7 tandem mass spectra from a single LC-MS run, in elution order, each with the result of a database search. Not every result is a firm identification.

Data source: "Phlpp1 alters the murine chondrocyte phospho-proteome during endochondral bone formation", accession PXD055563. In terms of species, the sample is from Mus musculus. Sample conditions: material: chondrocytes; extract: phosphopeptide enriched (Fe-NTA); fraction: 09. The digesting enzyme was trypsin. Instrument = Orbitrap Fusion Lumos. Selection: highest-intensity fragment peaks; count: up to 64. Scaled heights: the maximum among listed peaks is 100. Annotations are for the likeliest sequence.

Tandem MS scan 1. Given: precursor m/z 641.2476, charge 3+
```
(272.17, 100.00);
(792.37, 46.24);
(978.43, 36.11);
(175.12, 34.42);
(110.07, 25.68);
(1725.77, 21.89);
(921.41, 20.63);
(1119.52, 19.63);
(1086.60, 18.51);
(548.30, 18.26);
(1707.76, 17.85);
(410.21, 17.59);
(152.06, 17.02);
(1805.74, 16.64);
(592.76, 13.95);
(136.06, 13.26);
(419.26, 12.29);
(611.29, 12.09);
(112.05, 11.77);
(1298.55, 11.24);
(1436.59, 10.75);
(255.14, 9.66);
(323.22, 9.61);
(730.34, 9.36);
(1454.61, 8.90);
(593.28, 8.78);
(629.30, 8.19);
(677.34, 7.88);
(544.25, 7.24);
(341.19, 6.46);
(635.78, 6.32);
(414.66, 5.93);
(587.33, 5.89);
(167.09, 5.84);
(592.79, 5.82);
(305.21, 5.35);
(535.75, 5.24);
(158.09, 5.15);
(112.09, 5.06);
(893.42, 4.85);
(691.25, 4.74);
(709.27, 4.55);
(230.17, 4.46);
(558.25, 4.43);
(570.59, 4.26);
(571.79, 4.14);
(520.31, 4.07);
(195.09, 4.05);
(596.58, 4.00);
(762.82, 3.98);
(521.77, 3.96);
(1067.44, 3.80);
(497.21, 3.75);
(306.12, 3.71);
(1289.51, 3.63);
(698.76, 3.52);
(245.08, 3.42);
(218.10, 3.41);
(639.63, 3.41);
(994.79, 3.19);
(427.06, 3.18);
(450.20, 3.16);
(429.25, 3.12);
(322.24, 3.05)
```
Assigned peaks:
110.07 immonium H
112.09 immonium R-NH3
158.09 y1-NH3
167.09 internal GH-CO
175.12 y1
195.09 internal GH
245.08 internal ED
255.14 y2-NH3
272.17 y2
305.21 cleaved tag
341.19 y3-H3PO4
419.26 b1
520.31 a2
548.30 b2
558.25 b7^2+
592.76 b8-H3PO4^2+
677.34 b3
698.76 b9^2+
709.27 y6-H3PO4
792.37 b4
893.42 a5
921.41 b5
978.43 b6
1298.55 b9-H3PO4
Assignment: [TMTpro]-NEEDEGHS[Phospho]NSS[Phospho]PR
P(correct): 85%
Close rivals: [TMTpro]-NEEDEGHSNS[Phospho]S[Phospho]PR, probability 10%
Positional isomers that this scan does not fully resolve.
Modifications: a TMTpro tag on the N-terminus, phosphorylation on S8 and phosphorylation on S11
Calculated monoisotopic mass: 1920.7213 Da
Explained intensity: 55%
Protein match: Heterogeneous nuclear ribonucleoprotein D0 (Hnrnpd, Q60668)
Organism: Mus musculus
Observed mass: 1920.721 Da

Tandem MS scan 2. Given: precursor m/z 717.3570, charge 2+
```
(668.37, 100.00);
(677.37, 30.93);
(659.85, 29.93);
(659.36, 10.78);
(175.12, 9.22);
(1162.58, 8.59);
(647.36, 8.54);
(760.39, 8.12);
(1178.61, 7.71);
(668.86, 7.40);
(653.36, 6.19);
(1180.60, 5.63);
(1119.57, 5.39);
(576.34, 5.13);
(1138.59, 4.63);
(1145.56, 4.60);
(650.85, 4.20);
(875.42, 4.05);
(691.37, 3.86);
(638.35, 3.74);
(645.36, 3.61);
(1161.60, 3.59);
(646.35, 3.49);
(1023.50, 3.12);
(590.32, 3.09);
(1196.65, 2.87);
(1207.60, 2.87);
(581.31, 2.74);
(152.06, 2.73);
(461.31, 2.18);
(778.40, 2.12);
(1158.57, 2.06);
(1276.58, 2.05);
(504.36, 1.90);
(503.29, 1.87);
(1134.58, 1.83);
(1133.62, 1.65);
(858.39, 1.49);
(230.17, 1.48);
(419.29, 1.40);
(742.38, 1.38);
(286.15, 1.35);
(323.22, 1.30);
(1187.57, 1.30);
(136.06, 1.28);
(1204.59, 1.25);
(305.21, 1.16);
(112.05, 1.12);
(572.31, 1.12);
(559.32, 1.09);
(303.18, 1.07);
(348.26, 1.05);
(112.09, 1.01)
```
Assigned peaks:
112.09 immonium R-NH3
175.12 y1
286.15 y2-NH3
303.18 y2
305.21 cleaved tag
461.31 b1
503.29 y4
559.32 b2-NH3
572.31 y5-H2O
576.34 b2
581.31 b8-H3PO4^2+
590.32 y5
645.36 b3-H3PO4
668.37 precursor-H3PO4^2+
691.37 y6
760.39 y7-H3PO4
875.42 y8-H3PO4
Assignment: [TMTpro]-RDS[Phospho]TSSLQR
P(correct): 90%
Modifications: a TMTpro tag on the N-terminus and phosphorylation on S3
Calculated monoisotopic mass: 1432.6996 Da
Explained intensity: 45%
Protein match: Inactive rhomboid protein 1 (Rhbdf1, Q6PIX5)
Organism: Mus musculus
Observed mass: 1432.699 Da

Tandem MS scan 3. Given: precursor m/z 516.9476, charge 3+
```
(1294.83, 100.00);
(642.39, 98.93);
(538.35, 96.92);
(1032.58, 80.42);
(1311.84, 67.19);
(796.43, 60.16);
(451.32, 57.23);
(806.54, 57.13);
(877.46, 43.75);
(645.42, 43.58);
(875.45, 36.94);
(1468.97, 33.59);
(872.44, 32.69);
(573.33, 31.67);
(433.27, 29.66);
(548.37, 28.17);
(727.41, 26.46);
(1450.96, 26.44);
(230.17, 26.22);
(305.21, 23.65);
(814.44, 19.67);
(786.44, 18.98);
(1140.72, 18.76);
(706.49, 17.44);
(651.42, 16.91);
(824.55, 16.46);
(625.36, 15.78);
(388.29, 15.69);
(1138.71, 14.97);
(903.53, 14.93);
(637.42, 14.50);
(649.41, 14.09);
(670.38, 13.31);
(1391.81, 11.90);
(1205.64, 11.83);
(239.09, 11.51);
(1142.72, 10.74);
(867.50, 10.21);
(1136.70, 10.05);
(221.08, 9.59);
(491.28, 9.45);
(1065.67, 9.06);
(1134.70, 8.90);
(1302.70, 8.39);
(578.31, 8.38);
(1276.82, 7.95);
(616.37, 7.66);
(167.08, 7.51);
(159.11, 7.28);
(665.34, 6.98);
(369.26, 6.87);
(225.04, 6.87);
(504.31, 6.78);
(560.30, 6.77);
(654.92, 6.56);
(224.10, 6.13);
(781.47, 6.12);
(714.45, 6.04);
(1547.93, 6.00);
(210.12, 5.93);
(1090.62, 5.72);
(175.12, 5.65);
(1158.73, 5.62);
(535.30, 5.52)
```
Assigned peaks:
305.21 cleaved tag
433.27 b1
451.32 y1
504.31 b2
538.35 y2
573.33 b3-H3PO4
637.42 y3
670.38 b4-H3PO4
727.41 b5-H3PO4
781.47 y5
814.44 b6-H3PO4
Assignment: [TMTpro]-QAS[Phospho]PGSVSK[TMTpro]
P(correct): 99%
Modifications: a TMTpro tag on the N-terminus, phosphorylation on S3 and a TMTpro tag on K9
Calculated monoisotopic mass: 1547.8206 Da
Explained intensity: 22%
Protein match: Insulin-like growth factor 2 mRNA-binding protein 3 (Igf2bp3, Q9CPN8)
Organism: Mus musculus
Observed mass: 1547.821 Da

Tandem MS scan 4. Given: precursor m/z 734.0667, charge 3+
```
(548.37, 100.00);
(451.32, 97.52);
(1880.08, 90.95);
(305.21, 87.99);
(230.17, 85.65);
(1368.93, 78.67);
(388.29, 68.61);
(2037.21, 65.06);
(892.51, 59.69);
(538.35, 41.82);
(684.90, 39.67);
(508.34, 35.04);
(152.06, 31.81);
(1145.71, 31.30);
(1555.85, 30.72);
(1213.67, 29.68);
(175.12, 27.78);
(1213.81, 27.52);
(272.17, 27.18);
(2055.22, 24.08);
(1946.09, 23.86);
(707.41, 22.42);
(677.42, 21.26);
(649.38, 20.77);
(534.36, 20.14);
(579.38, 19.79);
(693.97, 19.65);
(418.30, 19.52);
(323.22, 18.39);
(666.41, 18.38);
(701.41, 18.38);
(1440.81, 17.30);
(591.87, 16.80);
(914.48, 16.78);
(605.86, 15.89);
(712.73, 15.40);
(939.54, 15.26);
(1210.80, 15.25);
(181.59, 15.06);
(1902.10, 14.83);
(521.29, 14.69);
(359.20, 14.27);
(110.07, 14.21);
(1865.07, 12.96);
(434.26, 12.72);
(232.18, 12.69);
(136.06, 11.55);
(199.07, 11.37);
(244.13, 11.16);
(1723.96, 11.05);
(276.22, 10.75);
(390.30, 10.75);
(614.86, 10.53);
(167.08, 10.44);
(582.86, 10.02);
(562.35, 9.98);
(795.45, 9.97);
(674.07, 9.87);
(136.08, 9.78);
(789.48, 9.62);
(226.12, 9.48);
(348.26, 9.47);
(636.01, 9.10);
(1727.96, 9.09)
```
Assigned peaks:
305.21 cleaved tag
390.30 a1
418.30 b1
451.32 y1
538.35 y2
605.86 b6-H3PO4^2+
649.38 y3-NH3
666.41 y3
701.41 precursor-H3PO4^3+
712.73 precursor-CH4SO^3+
795.45 y4
892.51 y5
Assignment: [TMTpro]-LK[TMTpro]SGM[Oxidation]S[Phospho]PEQSK[TMTpro]
P(correct): 55%
Close rivals: [TMTpro]-LK[TMTpro]S[Phospho]GM[Oxidation]SPEQSK[TMTpro], probability 40%
Positional isomers that this scan does not fully resolve.
Protein match: Serine/arginine repetitive matrix protein 2 (Srrm2, Q8BTI8)
Organism: Mus musculus
Observed mass: 2199.178 Da

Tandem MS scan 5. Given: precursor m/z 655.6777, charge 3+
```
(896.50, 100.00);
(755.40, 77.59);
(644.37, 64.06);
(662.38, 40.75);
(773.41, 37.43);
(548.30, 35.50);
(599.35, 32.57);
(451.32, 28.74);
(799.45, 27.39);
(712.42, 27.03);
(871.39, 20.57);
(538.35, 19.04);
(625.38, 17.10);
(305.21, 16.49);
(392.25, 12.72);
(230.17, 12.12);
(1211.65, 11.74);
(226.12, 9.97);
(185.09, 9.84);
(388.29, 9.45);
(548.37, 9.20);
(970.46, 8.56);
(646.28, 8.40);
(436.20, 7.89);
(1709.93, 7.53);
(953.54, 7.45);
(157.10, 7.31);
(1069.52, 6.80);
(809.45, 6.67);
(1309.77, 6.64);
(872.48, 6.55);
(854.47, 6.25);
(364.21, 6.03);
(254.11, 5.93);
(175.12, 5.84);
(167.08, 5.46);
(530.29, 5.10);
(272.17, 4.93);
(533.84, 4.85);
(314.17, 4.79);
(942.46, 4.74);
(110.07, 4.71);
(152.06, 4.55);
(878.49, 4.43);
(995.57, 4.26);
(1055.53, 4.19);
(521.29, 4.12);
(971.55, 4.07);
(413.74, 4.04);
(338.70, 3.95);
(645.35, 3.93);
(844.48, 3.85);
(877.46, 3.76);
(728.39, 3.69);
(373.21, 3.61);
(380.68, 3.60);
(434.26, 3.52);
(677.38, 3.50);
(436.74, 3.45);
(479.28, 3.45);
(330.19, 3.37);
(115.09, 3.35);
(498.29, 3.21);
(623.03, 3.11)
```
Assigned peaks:
157.10 internal PS-CO
167.08 internal PS-H2O
185.09 internal PS
226.12 internal PQ
305.21 cleaved tag
392.25 b1
451.32 y1
479.28 b2
498.29 y7^2+
538.35 y2
548.30 b3-H3PO4
625.38 y3
645.35 b4-H3PO4
646.28 b3
712.42 y4
773.41 b5-H3PO4
799.45 y5
871.39 b5
872.48 b6-H3PO4
878.49 y6-H2O
896.50 y6
942.46 a6
970.46 b6
971.55 b7-H3PO4
995.57 y7
1069.52 b7
Assignment: [TMTpro]-SSS[Phospho]PQVVPSSSSK[TMTpro]
P(correct): 98%
Modifications: a TMTpro tag on the N-terminus, phosphorylation on S3 and a TMTpro tag on K13
Calculated monoisotopic mass: 1964.0113 Da
Explained intensity: 52%
Protein match: Zinc finger protein 280B (Zfp280b, Q505F4)
Organism: Mus musculus
Observed mass: 1964.011 Da

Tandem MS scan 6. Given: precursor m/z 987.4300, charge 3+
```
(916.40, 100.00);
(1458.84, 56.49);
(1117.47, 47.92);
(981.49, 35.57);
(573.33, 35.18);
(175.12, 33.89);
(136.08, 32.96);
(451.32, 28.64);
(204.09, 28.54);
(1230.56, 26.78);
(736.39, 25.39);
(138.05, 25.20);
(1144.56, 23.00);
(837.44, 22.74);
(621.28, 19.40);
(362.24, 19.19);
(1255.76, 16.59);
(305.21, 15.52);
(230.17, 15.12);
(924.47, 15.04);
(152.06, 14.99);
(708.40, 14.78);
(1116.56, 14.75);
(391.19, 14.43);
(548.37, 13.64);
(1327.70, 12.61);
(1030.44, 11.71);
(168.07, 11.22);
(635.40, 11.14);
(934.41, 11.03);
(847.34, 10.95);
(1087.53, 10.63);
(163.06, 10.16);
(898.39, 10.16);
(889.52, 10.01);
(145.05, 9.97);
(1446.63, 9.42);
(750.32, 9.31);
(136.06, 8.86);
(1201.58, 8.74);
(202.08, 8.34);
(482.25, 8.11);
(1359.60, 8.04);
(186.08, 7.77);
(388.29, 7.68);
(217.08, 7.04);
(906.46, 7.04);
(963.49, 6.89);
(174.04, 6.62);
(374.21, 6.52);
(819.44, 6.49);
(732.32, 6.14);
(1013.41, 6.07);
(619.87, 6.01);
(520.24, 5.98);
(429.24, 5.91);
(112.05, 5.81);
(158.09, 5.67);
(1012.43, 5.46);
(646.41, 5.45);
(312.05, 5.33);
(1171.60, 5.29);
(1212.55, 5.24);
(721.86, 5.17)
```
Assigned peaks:
136.08 immonium Y
158.09 y1-NH3
175.12 y1
202.08 internal NS
217.08 internal SE
305.21 cleaved tag
362.24 b1
391.19 y3
520.24 y4
573.33 b3
621.28 y5
708.40 a4
732.32 y6-H2O
736.39 b4
750.32 y6
819.44 b5-H2O
837.44 b5
906.46 b6-H2O
916.40 y8-H3PO4
924.47 b6
963.49 b7-H2O
981.49 b7
1030.44 y9-H3PO4
1116.56 a8
1117.47 y10-H3PO4
1144.56 b8
1201.58 b9
1230.56 y11-H3PO4
1359.60 y12-H3PO4
1446.63 y13-H3PO4
Assignment: [TMTpro]-GPNYTSGYGTNSELSNPS[Phospho]ETESER
P(correct): 90%
Close rivals: [TMTpro]-GPNYTSGYGTNSELS[Phospho]NPSETESER, probability 5%
Positional isomers that this scan does not fully resolve.
Modifications: a TMTpro tag on the N-terminus and phosphorylation on S18
Calculated monoisotopic mass: 2959.2681 Da
Explained intensity: 59%
Protein match: RNA-binding protein FXR1 (Fxr1, Q61584)
Organism: Mus musculus
Observed mass: 2959.268 Da

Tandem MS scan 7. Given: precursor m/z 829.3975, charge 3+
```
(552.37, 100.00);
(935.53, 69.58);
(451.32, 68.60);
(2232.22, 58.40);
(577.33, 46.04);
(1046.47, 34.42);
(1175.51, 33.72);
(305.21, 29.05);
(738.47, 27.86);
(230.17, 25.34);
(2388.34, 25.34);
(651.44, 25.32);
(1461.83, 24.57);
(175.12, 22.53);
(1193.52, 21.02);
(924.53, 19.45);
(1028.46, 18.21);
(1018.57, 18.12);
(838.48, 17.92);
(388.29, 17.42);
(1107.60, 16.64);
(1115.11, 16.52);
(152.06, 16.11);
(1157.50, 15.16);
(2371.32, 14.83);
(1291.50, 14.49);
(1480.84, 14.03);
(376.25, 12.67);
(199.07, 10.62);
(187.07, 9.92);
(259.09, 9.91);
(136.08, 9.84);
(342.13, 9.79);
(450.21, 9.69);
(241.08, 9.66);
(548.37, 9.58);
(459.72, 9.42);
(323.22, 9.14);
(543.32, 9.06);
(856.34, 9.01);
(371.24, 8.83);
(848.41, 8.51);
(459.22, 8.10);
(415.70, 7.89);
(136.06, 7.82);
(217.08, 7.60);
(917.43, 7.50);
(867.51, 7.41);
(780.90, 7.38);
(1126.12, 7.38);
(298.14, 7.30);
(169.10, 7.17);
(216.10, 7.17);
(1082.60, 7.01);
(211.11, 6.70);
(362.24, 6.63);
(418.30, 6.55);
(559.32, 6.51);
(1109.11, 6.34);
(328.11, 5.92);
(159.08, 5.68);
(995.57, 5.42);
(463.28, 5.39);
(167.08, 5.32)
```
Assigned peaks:
216.10 internal SAG
305.21 cleaved tag
362.24 b1
451.32 y1
463.28 b2
552.37 y2
559.32 b3-H2O
577.33 b3
651.44 y3
738.47 y4
848.41 b6-H3PO4
867.51 y5
924.53 y6
995.57 y7
1082.60 y8
1193.52 b9-H3PO4
1291.50 b9
Assignment: [TMTpro]-GTNSS[Phospho]DSEELSAGESVTK[TMTpro]
P(correct): 55%
Close rivals: [TMTpro]-GTNS[Phospho]SDSEELSAGESVTK[TMTpro], probability 30%; [TMTpro]-GTNSSDS[Phospho]EELSAGESVTK[TMTpro], probability 15%
Positional isomers that this scan does not fully resolve.
Protein match: AT-rich interactive domain-containing protein 4B (Arid4b, A2CG63)
Organism: Mus musculus
Observed mass: 2485.171 Da